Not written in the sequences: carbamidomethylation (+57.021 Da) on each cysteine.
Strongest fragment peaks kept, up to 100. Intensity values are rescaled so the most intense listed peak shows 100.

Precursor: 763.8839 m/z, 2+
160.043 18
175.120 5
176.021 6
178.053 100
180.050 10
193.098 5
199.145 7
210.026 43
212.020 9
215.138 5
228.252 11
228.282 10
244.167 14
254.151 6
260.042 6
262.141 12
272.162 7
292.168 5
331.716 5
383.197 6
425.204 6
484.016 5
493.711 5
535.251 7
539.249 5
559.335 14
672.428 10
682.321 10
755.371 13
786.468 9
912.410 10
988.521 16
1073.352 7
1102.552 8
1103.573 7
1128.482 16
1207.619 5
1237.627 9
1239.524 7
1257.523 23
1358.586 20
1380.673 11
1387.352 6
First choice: RIAAFLNSDNYDK
Estimated confidence: 99%
Calculated monoisotopic mass: 1525.7525 Da | Matched intensity: 22% | Bonds covered: 7 of 12 | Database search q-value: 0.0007 | Precursor neutral mass: 1525.753 Da
Interpreted peaks: 262.14 y2 | 425.20 y3 | 539.25 y4 | 559.34 b5 | 672.43 b6 | 786.47 b7 | 988.52 b9 | 1102.55 b10 | 1380.67 b12 | 682.32 b12-NH3++ | 755.37 p-NH3++

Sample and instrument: The sample was obtained from Temnothorax nylanderi. Digest: trypsin. Fragment spectra were generated by HCD and measured on Q Exactive HF.